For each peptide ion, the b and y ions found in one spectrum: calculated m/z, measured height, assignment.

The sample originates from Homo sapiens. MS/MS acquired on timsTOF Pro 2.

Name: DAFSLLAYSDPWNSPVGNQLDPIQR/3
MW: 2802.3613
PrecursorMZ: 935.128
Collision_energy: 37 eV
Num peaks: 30
303.18 165 y2
334.14 261 b3
421.17 454 b4
513.31 999 y4
520.78 325 y9(2+)
534.26 110 b5
618.84 591 y11(2+)
628.34 307 y5
647.34 385 b6
662.35 385 y12(2+)
718.38 284 b7
719.38 252 y13(2+)
741.43 234 y6
812.42 252 y14(2+)
860.94 692 y15(2+)
869.48 160 y7
881.44 211 b8
918.46 298 y16(2+)
961.97 257 y17(2+)
968.47 330 b9
983.53 174 y8
1040.55 289 y9
1043.50 247 y18(2+)
1079.02 302 y19(2+)
1083.50 238 b10
1135.56 307 y20(2+)
1180.55 165 b11
1192.11 170 y21(2+)
1236.67 435 y11
1323.70 41 y12

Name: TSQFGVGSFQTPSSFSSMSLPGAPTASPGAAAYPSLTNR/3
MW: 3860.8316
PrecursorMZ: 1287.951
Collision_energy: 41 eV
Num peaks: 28
390.21 855 y3
464.21 491 b4
521.24 643 b5
590.33 195 y5
609.32 999 y12(2+)
620.30 584 b6
652.83 719 y13(2+)
687.38 754 y6
764.36 212 b8
787.40 719 y16(2+)
822.92 787 y17(2+)
850.44 195 y7
851.43 432 y18(2+)
899.96 178 y19(2+)
911.43 195 b9
921.48 152 y8
1039.48 195 b10
1065.54 474 y22(2+)
1140.53 186 b11
1217.63 119 y12
1226.10 364 y25(2+)
1304.66 533 y13
1324.62 669 b13
1361.66 542 y28(2+)
1412.18 347 y29(2+)
1549.75 423 y31(2+)
1558.72 390 b15
1573.80 313 y16

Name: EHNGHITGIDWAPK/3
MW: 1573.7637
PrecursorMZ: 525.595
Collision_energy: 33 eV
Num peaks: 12
244.17 836 y2
315.20 662 y3
381.15 703 b3
438.17 999 b4
537.75 836 b10(2+)
575.23 530 b5
786.41 550 y7
846.39 703 b8
887.46 673 y8
959.47 336 b9
1000.55 235 y9
1074.50 805 b10

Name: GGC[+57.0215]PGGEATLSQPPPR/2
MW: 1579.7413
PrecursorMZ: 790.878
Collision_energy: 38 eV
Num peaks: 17
369.22 398 y3
429.16 503 b5
466.28 682 y4
594.34 390 y5
615.22 268 b7
681.37 309 y6
686.26 390 b8
787.30 252 b9
794.45 999 y7
895.50 463 y8
900.39 430 b10
966.54 658 y9
1095.58 89 y10
1115.48 195 b12
1152.60 512 y11
1209.62 244 y12
1306.68 414 y13

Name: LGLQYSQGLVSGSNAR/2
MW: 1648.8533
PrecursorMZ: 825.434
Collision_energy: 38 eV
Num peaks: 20
284.20 571 b3
360.20 504 y3
412.26 957 b4
447.23 495 y4
504.25 571 y5
575.32 311 b5
591.28 638 y6
662.35 999 b6
690.35 243 y7
790.41 529 b7
803.44 285 y8
847.43 546 b8
860.46 369 y9
960.51 269 b9
988.52 697 y10
1059.58 395 b10
1075.55 495 y11
1146.62 781 b11
1238.61 193 y12
1366.67 277 y13

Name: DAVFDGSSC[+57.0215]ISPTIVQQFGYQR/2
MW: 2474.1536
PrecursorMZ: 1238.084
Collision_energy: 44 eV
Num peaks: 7
670.33 488 y5
798.39 999 y6
926.45 613 y7
1052.44 670 b10
1139.47 272 b11
1239.65 874 y10
1336.70 363 y11

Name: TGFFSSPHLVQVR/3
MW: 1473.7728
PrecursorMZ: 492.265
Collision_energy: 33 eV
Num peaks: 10
274.19 46 y2
376.23 999 y6(2+)
402.25 369 y3
501.31 522 y4
511.79 297 y9(2+)
614.40 983 y5
751.46 292 y6
848.51 804 y7
935.54 333 y8
1022.57 374 y9

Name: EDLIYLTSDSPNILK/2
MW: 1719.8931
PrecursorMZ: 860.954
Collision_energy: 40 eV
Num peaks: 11
358.16 888 b3
373.28 999 y3
471.24 950 b4
584.38 629 y5
634.31 370 b5
786.44 703 y7
848.44 358 b7
873.47 469 y8
974.52 814 y9
1087.60 271 y10
1250.66 456 y11

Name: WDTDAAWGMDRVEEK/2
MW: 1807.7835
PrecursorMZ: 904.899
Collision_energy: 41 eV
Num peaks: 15
276.16 680 y2
302.11 988 b2
403.16 702 b3
405.20 845 y3
518.19 900 b4
589.23 494 b5
660.26 252 b6
660.37 977 y5
846.34 406 b7
906.43 999 y7
963.46 812 y8
1149.54 318 y9
1220.57 604 y10
1291.61 472 y11
1507.68 99 y13

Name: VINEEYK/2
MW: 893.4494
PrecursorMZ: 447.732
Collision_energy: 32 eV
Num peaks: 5
310.18 999 y2
439.22 562 y3
568.26 983 y4
682.30 983 y5
795.39 812 y6

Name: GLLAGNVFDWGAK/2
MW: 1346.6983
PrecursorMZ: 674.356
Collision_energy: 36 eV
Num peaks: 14
275.17 593 y3
284.20 830 b3
355.23 449 b4
461.25 576 y4
576.28 398 y5
625.37 296 b7
723.35 508 y6
822.41 415 y7
887.46 203 b9
936.46 423 y8
993.48 999 y9
1064.52 542 y10
1177.60 195 y11
1201.60 296 b12

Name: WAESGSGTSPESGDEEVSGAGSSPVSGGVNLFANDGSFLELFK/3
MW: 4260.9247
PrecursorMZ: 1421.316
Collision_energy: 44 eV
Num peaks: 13
407.27 955 y3
528.27 263 y9(2+)
536.31 582 y4
776.32 626 b8
863.35 626 b9
1143.08 933 y22(2+)
1169.58 714 y10
1171.59 999 y23(2+)
1176.48 406 b12
1235.62 659 y25(2+)
1240.62 428 y11
1279.13 439 y26(2+)
1387.69 395 y12